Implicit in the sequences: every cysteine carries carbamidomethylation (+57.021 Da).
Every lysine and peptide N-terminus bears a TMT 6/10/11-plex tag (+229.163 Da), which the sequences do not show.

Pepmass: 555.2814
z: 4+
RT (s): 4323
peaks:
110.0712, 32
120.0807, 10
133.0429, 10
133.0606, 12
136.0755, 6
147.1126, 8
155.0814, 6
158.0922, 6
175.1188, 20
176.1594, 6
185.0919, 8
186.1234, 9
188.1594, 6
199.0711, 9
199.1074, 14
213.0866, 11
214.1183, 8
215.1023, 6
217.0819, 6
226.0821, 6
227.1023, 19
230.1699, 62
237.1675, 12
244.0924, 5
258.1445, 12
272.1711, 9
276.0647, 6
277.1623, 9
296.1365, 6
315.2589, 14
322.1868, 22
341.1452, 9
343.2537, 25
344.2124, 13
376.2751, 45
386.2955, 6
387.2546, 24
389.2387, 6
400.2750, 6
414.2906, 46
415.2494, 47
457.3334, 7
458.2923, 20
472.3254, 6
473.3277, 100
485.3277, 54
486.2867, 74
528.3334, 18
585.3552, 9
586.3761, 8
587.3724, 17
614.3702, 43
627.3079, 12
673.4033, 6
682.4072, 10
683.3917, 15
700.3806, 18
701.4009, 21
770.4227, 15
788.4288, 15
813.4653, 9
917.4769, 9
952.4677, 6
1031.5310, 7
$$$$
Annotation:
y1+ +K 376.2751
y2+ +P 473.3277
y2++ 237.1675
y3+ +N 587.3724
y5+ +PE 813.4653
b1+ +I 343.2537
b2+ +A 414.2906
b3+ +A 485.3277
b4+ +E 614.3702
b5+ +S 701.4009
b6+ +S 788.4288
b7+ +E 917.4769
b5-H2O+ 683.3917
b6-H2O+ 770.4227
a1+ 315.2589
a2+ 386.2955
a3+ 457.3334
a4+ 586.3761
a5+ 673.4033
int NV-CO 186.1234
int ES-H2O 199.0711
int PE-CO 199.1074
int NV 214.1183
int VD 215.1023
int ES 217.0819
int EN-H2O 226.0821
int PE 227.1023
int EN 244.0924
int DC 276.0647
int PEN 341.1452
immonium C(cam) 133.0429
tag ion 230.1699
Plausible peptides:
1. IAAESSENVDCPENPK (confidence 99%)
Modified residues: only the fixed ones; Calculated monoisotopic mass: 2217.0989 Da; Order not shown by the fragments: N8-C11, P12-E13

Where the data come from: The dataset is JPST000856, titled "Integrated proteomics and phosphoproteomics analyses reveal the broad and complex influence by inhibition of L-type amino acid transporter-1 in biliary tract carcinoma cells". Taxonomy: Homo sapiens. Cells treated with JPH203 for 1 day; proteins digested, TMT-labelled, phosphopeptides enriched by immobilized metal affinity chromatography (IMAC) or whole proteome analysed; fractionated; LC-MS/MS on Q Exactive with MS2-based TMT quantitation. Conditions of this sample: strain: KKU-100; material: biliary tract cancer cells; extract: whole proteome. Enzyme: trypsin. The mass spectrometer was Q Exactive.